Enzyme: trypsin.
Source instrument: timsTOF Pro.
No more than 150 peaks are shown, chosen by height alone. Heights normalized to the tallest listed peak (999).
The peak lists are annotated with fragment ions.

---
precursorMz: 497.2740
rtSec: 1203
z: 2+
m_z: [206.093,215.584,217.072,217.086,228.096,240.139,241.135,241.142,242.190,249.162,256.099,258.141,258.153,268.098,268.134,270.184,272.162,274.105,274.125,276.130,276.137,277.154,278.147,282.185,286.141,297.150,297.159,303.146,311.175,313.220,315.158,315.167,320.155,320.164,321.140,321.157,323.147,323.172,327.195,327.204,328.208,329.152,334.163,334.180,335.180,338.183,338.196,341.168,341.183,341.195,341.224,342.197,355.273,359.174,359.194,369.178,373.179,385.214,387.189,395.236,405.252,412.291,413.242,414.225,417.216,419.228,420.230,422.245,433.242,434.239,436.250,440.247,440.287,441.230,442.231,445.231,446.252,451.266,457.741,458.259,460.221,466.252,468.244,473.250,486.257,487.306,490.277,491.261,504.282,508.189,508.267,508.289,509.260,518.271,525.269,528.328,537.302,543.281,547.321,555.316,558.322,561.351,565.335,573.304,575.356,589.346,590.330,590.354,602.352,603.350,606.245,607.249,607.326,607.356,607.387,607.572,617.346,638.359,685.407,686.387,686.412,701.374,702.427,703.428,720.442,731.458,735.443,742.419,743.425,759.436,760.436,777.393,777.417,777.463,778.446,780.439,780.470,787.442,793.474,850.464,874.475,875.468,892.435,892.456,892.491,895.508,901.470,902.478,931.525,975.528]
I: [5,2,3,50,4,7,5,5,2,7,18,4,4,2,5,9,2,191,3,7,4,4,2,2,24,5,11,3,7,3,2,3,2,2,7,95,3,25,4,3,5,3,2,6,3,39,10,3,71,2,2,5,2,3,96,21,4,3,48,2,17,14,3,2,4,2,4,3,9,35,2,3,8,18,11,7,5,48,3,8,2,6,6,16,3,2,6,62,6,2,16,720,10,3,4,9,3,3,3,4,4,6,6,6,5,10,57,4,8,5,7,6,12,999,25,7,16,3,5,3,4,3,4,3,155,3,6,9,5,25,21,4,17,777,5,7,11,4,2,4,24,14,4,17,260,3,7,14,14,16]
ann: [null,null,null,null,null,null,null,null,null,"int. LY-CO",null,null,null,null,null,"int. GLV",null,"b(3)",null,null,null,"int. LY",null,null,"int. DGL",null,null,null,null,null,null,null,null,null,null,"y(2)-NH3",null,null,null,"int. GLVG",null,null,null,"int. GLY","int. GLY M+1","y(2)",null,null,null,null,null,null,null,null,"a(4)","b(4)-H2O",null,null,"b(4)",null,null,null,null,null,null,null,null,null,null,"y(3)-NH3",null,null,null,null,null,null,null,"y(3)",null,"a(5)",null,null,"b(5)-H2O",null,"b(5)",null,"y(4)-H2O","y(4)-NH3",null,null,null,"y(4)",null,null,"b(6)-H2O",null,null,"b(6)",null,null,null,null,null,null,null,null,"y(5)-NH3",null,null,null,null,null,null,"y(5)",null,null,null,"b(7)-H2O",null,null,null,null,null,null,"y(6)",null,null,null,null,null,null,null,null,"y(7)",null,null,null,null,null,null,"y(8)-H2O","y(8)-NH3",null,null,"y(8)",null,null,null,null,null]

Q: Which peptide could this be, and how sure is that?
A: TDGLVGLYR (99%)